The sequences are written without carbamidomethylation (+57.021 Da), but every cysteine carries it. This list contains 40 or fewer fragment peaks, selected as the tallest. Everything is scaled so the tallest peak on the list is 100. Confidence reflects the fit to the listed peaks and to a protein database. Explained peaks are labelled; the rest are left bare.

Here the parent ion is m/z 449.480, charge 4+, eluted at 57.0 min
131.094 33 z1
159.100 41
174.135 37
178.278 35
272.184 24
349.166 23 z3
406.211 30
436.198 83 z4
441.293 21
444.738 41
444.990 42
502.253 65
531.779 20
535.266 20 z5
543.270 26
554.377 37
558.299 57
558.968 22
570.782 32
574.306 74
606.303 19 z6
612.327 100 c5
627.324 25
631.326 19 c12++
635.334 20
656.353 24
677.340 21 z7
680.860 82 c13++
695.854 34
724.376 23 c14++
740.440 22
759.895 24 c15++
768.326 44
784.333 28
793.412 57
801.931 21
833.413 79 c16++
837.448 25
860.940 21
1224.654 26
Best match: CAIHLHTPATAAVSAM(+15.99)K, 0.99
Chemical formula: C76H127N23O23S2; Calculated mass: 1793.8917 Da; Matched intensity: 36%; Source protein: Beta-adducin (Add2, Q9QYB8); Residues: 224-240; Species: Mus musculus; Stretches of unproven order: C1-L5, H6-T10

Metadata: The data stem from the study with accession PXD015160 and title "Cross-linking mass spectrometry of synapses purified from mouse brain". The biological source of the sample is Mus musculus. Synaptosomes cross-linked with 1 mM DSSO, urea denaturation, DTT/iodoacetamide, Lys-C and trypsin digestion, C18 desalting, SCX fractionation; C18 reversed-phase LC, Orbitrap Fusion CID-MS2-MS3-ETD-MS2. Experimental condition: material: hippocampal synaptosomes; treatment: DSSO cross-linking. The digest was prepared with trypsin. Run on LTQ Orbitrap, fragmented with ETD.